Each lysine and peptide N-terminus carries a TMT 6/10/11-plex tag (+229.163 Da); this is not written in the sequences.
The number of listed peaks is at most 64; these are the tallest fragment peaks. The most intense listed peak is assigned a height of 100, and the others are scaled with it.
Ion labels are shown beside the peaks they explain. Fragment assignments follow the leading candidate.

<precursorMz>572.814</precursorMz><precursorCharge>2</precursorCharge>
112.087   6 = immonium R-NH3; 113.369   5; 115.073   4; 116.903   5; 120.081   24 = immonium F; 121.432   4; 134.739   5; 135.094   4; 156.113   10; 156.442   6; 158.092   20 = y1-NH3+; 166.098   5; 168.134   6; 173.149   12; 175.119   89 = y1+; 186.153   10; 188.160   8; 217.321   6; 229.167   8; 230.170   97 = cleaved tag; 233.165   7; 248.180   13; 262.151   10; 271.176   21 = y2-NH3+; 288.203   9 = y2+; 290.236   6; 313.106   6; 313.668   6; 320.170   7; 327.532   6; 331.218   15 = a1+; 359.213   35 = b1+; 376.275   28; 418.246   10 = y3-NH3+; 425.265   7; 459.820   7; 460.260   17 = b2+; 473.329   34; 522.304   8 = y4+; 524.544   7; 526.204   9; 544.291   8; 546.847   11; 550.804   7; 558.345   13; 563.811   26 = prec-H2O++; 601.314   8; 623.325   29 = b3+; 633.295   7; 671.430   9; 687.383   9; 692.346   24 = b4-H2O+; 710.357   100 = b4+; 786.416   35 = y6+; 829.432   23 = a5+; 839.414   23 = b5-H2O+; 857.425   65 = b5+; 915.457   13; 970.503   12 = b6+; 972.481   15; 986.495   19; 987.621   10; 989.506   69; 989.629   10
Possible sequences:
#1 ETYSFLR, 0.99
Modifications: only the fixed ones
Calculated monoisotopic mass: 1143.6127 Da
Source protein: Plectin (PLEC, A0A8I3N0L9)
Protein's organism: Canis lupus
Residues the ladder does not order: none

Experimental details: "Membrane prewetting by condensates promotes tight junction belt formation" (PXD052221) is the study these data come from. Sample from Canis lupus familiaris. The sample: strain: MDCK-II. The proteins underwent trypsin digestion. Mass spectrometer: Orbitrap Fusion Lumos.